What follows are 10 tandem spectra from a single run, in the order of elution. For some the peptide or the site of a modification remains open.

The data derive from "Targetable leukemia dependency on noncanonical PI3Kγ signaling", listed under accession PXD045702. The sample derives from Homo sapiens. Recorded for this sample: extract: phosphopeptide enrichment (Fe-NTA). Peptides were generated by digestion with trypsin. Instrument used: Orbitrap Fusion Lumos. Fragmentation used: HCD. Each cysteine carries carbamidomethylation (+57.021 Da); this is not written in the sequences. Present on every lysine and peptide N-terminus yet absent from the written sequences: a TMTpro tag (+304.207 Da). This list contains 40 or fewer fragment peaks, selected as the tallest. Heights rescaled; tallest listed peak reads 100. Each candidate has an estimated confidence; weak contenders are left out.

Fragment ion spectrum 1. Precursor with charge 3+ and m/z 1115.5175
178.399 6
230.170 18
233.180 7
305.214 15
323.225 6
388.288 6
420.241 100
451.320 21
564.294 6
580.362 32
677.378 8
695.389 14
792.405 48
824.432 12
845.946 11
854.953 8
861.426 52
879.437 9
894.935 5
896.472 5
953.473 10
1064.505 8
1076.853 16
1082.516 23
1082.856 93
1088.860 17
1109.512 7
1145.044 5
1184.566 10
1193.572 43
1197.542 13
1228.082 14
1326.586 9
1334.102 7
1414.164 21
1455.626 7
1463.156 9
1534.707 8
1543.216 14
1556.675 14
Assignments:
- 451.320: y1 +K
- 580.362: y2 +E
- 695.389: y3 +D
- 824.432: y4 +E
- 953.473: y5 +E
- 1082.516: y6 +E
- 1197.542: y7 +D
- 1326.586: y8 +E
- 1455.626: y9 +E
- 1556.675: y10 +T
- 1145.044: y14++
- 1193.572: y15++ +P
- 1463.156: y20++
- 420.241: b1 +N[Deamidated]
- 894.935: b11++
- 677.378: y3-H2O
- 1064.505: y6-H2O
- 1184.566: y15-H2O++
- 1228.082: y16-H2O++
- 1414.164: y20-H3PO4++
- 861.426: b6-H3PO4
- 845.946: b11-H3PO4++
- 896.472: b12-H3PO4++
- 1334.102: b19-H3PO4++
- 1082.856: precursor-H3PO4+++
- 1109.512: precursor-H2O+++
- 305.214: intact tag
First choice: N[Deamidated]GS[Phospho]LDSPGKQDTEEDEEEDEK
Conf.: good, 90%

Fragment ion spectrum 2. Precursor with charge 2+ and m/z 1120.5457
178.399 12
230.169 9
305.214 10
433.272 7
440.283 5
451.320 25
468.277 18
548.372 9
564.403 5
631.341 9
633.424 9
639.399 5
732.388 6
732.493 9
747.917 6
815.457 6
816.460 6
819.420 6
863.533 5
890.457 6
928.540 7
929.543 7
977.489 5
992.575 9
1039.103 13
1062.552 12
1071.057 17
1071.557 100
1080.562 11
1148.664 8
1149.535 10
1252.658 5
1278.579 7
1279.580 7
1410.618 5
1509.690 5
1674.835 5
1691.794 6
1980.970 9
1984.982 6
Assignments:
- 451.320: y1 +K
- 564.403: y2 +L
- 468.277: b1 +Y
- 631.341: b2 +Y
- 732.388: b3 +T
- 819.420: b4 +S
- 890.457: b5 +A
- 977.489: b6 +S
- 1149.535: b8 +GD
- 1278.579: b9 +E
- 633.424: y3-H3PO4
- 732.493: y4-H3PO4
- 863.533: y5-H3PO4
- 992.575: y6-H3PO4
- 440.283: a1
- 1071.057: precursor-H3PO4++
- 305.214: intact tag
- 1071.557: precursor-H3PO4++ 13C
- 1279.580: b9 13C
First choice: YYTSASGDEMVS[Phospho]LK with an M+1 precursor
Conf.: firm, 99%

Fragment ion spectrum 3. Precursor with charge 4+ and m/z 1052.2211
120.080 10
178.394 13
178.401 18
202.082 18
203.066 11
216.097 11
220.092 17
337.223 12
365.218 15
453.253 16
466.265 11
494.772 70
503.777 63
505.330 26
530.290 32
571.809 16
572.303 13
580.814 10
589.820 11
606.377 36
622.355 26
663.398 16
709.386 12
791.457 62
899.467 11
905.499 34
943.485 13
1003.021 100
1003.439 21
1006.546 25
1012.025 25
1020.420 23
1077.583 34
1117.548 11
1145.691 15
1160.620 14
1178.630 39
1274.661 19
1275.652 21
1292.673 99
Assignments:
- 220.092: y2 +NS
- 1020.420: y10
- 505.330: b2 +SL
- 606.377: b3 +T
- 663.398: b4 +G
- 791.457: b5 +Q
- 905.499: b6 +N
- 1006.546: b7 +T
- 1077.583: b8 +A
- 1178.630: b9 +T
- 1292.673: b10 +N
- 202.082: y2-H2O
- 203.066: y2-NH3
- 1160.620: b9-H2O
- 1274.661: b10-H2O
- 1275.652: b10-NH3
- 216.097: int NT
- 365.218: int PPGL
- 466.265: int PPGLT
- 120.080: Imm-F
First choice: SLTGQNTATNPPGLTGVSFSSSSSSSSSSS[Phospho]PSNENATSNS with an M+1 precursor
Conf.: speculative, 25%
Other possibilities: SLTGQNTATNPPGLTGVSFSSSSSSSSS[Phospho]SSPSNENATSNS with an M+1 precursor [speculative, 5%]; SLTGQNTATNPPGLTGVSFSSSSSSSSSS[Phospho]SPSNENATSNS with an M+1 precursor [speculative, 5%]; SLTGQNTATNPPGLTGVSFSSSSSSSS[Phospho]SSSPSNENATSNS with an M+1 precursor [speculative, 5%]; something unlisted [tentative, 60%]

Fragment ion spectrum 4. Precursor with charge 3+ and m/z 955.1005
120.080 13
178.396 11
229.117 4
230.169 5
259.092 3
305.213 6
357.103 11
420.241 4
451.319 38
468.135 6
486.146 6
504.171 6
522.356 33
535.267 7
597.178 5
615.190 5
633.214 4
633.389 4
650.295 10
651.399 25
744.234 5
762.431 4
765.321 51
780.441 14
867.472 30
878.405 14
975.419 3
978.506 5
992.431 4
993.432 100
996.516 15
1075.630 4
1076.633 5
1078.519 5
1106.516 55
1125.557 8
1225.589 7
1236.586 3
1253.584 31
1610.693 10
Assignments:
- 451.319: y1 +K
- 522.356: y2 +A
- 651.399: y3 +E
- 780.441: y4 +E
- 867.472: y5 +S
- 996.516: y6 +E
- 1125.557: y7 +E
- 1610.693: y12
- 420.241: b1 +D
- 535.267: b2 +D
- 650.295: b3 +D
- 765.321: b4 +D
- 878.405: b5 +I
- 993.432: b6 +D
- 1106.516: b7 +L
- 1253.584: b8 +F
- 633.389: y3-H2O
- 762.431: y4-H2O
- 978.506: y6-H2O
- 1236.586: y8-H2O
- 975.419: b6-H2O
- 1078.519: a7
- 1225.589: a8
- 229.117: int DI
- 259.092: int EE
- 357.103: int GS[Dehydrated]DD
- 120.080: Imm-F
- 305.213: intact tag
First choice: DDDDIDLFGS[Dehydrated]DDEEESEEAK
Conf.: fair, 75%
Other possibilities: DDDDIDLFGSDDE[Dehydrated]EESEEAK [speculative, 10%]; something unlisted [speculative, 15%]

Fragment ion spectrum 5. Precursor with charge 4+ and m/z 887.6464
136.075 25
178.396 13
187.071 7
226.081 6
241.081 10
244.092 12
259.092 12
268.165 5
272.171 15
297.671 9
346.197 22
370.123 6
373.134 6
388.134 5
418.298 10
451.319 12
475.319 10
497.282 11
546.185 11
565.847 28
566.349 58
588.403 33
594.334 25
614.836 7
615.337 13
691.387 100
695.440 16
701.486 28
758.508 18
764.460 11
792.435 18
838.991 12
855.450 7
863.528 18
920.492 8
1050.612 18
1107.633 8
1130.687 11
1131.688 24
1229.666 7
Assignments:
- 272.171: y2 +PR
- 497.282: y4 +PQ
- 594.334: y5 +P
- 297.671: y5++
- 691.387: y6 +P
- 346.197: y6++
- 792.435: y7 +T
- 920.492: y8 +Q
- 418.298: b1 +I
- 475.319: b2 +G
- 588.403: b3 +L
- 701.486: b4 +L
- 758.508: b5 +G
- 1050.612: b7 +EY
- 1107.633: b8 +G
- 187.071: int GE
- 241.081: int EE-H2O
- 259.092: int EE
- 370.123: int EEE-H2O
- 388.134: int EEE
- 136.075: Imm-Y
First choice: IGLLGEYGGDS[Phospho]DYEEEEEEEQTPPPQPR
Conf.: fair, 70%
Other possibilities: IGLLGEYGGDSDY[Phospho]EEEEEEEQTPPPQPR [speculative, 20%]

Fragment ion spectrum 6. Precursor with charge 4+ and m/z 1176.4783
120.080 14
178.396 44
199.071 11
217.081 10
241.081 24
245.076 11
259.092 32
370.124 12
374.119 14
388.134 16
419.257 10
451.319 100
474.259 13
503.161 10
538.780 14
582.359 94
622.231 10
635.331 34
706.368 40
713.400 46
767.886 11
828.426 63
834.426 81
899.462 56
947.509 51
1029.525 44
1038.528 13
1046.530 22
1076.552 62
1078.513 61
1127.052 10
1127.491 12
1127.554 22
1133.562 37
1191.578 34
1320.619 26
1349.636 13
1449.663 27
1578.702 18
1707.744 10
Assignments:
- 451.319: y1 +K
- 582.359: y2 +M
- 713.400: y3 +M
- 828.426: y4 +D
- 899.462: y5 +A
- 1046.530: y6 +F
- 1133.562: y7 +S
- 1349.636: y9 +SE
- 419.257: b1 +N
- 635.331: b3 +SE
- 706.368: b4 +A
- 834.426: b5 +Q
- 947.509: b6 +L
- 1076.552: b7 +E
- 1191.578: b8 +D
- 1320.619: b9 +E
- 1449.663: b10 +E
- 1578.702: b11 +E
- 1707.744: b12 +E
- 199.071: int SE-H2O
- 217.081: int SE
- 241.081: int EE-H2O
- 245.076: int ED
- 259.092: int EE
- 370.124: int EEE-H2O
- 374.119: int EDE
- 388.134: int EEE
- 503.161: int EDEE
- 120.080: Imm-F
First choice: NSEAQLEDEEEEEEDGLS[Phospho]EECEEEESESFADMMK with an M+2 precursor
Conf.: good, 95%

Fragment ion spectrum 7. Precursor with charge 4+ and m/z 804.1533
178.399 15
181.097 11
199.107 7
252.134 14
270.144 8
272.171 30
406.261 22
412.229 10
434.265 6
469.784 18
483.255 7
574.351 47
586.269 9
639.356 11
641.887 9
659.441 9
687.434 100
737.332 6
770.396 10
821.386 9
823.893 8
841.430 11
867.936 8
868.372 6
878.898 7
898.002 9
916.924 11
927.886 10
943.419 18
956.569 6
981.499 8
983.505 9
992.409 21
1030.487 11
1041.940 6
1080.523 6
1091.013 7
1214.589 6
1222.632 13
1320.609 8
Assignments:
- 272.171: y2 +PR
- 737.332: y6
- 868.372: y7 +M
- 1320.609: y13
- 406.261: b1 +T
- 574.351: b3 +PA
- 687.434: b4 +I
- 956.569: b7 +PTA
- 412.229: y4-H3PO4
- 639.356: y6-H3PO4
- 770.396: y7-H3PO4
- 841.430: y8-H3PO4
- 983.505: y10-H3PO4
- 1222.632: y13-H3PO4
- 823.893: y16-H3PO4++
- 916.924: y18-H3PO4++
- 1030.487: y20-H3PO4++
- 1214.589: y24-H3PO4++
- 898.002: b15-H3PO4++
- 659.441: a4
- 181.097: int PT-H2O
- 199.107: int PT
- 252.134: int PTA-H2O
- 270.144: int PTA
- 483.255: int PTAVN
First choice: TPAIPTAVNLADSRT[Phospho]PAAAAAMNLAS[Phospho]PR with an M+1 precursor
Conf.: tentative, 55%
Other possibilities: TPAIPTAVNLADS[Phospho]RTPAAAAAMNLAS[Phospho]PR with an M+1 precursor [tentative, 40%]

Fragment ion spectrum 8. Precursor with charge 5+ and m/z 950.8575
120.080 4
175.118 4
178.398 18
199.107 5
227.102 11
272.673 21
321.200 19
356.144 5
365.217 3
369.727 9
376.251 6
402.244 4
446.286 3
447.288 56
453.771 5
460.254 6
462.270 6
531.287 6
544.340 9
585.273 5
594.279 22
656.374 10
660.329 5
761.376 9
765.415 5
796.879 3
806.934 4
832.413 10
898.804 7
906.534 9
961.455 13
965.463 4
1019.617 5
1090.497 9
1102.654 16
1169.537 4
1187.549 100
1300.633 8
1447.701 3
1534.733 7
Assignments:
- 175.118: y1 +R
- 402.244: y4 +AGV
- 531.287: y5 +E
- 660.329: y6 +E
- 761.376: y7 +T
- 832.413: y8 +A
- 961.455: y9 +E
- 1090.497: y10 +E
- 1187.549: y11 +P
- 594.279: y11++
- 1300.633: y12 +L
- 1447.701: y13 +F
- 1534.733: y14 +S
- 376.251: b1 +A
- 447.288: b2 +A
- 544.340: b3 +P
- 906.534: b7
- 1019.617: b8 +L
- 1169.537: y11-H2O
- 585.273: y11-H2O++
- 1102.654: b9-H3PO4
- 199.107: int PE-CO
- 227.102: int PE
- 356.144: int PEE
- 460.254: int PPPPA
- 120.080: Imm-F
First choice: AAPPPPALT[Phospho]PDSQTVDSSCKT[Phospho]PEVSFLPEEATEEAGVR with an M+1 precursor
Conf.: speculative, 25%
Other possibilities: AAPPPPALT[Phospho]PDSQTVDS[Phospho]SCKTPEVSFLPEEATEEAGVR with an M+1 precursor [speculative, 15%]; AAPPPPALT[Phospho]PDSQTVDSS[Phospho]CKTPEVSFLPEEATEEAGVR with an M+1 precursor [speculative, 15%]; AAPPPPALTPDS[Phospho]QTVDSSCKT[Phospho]PEVSFLPEEATEEAGVR with an M+1 precursor [speculative, 5%]; something unlisted [tentative, 40%]

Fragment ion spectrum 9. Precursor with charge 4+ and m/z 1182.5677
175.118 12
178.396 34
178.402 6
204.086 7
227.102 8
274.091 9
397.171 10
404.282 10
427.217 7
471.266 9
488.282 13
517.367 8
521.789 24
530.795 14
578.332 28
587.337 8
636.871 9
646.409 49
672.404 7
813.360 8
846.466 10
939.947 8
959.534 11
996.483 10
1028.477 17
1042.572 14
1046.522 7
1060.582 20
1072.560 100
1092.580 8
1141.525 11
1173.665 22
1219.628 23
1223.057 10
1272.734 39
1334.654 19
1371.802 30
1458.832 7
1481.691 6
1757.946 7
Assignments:
- 175.118: y1 +R
- 488.282: y4 +EAL
- 672.404: y6 +AI
- 846.466: y8 +SS
- 1072.560: y10 +PE
- 1219.628: y11 +F
- 1334.654: y12 +D
- 1481.691: y13 +M[Oxidation]
- 1028.477: y19++
- 1141.525: y21++ +PE
- 1223.057: y22++ +Y
- 404.282: b1 +V
- 517.367: b2 +L
- 646.409: b3 +E
- 959.534: b6 +PSE
- 1060.582: b7 +T
- 1173.665: b8 +L
- 1272.734: b9 +V
- 1371.802: b10 +V
- 1458.832: b11 +S
- 996.483: y19-CH4SO++
- 1042.572: b7-H2O
- 1757.946: b14-H3PO4
- 227.102: int EP
- 427.217: int LEPS
First choice: VLEPSETLVVSSET[Phospho]PTEVYPEPSTSTTM[Oxidation]DFPESSAIEALR with an M+1 precursor
Conf.: tentative, 55%
Other possibilities: VLEPSETLVVSS[Phospho]ETPTEVYPEPSTSTTM[Oxidation]DFPESSAIEALR with an M+1 precursor [speculative, 35%]; VLEPSETLVVSSETPT[Phospho]EVYPEPSTSTTM[Oxidation]DFPESSAIEALR with an M+1 precursor [speculative, 5%]

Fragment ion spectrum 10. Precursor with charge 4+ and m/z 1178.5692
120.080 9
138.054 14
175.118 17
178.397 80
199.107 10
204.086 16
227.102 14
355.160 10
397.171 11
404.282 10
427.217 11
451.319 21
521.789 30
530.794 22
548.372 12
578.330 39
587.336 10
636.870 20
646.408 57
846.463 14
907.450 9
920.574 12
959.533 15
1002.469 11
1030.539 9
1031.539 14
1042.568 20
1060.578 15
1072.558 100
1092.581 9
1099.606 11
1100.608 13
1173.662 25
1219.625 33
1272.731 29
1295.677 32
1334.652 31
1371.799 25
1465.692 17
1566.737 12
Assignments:
- 175.118: y1 +R
- 846.463: y8
- 1072.558: y10 +PE
- 1219.625: y11 +F
- 1334.652: y12 +D
- 1465.692: y13 +M
- 1566.737: y14 +T
- 404.282: b1 +V
- 646.408: b3 +LE
- 959.533: b6 +PSE
- 1060.578: b7 +T
- 1173.662: b8 +L
- 1272.731: b9 +V
- 1371.799: b10 +V
- 1042.568: b7-H2O
- 199.107: int PT
- 227.102: int EP
- 427.217: int LEPS
- 120.080: Imm-F
First choice: VLEPSETLVVSSET[Phospho]PTEVYPEPSTSTTMDFPESSAIEALR with an M+1 precursor
Conf.: speculative, 30%
Other possibilities: VLEPSETLVVSS[Phospho]ETPTEVYPEPSTSTTMDFPESSAIEALR with an M+1 precursor [speculative, 20%]; VLEPSETLVVSSETPTEVYPEPS[Phospho]TSTTMDFPESSAIEALR with an M+1 precursor [speculative, 10%]; VLEPSETLVVSSETPTEVYPEPSTS[Phospho]TTMDFPESSAIEALR with an M+1 precursor [speculative, 10%]; something unlisted [speculative, 30%]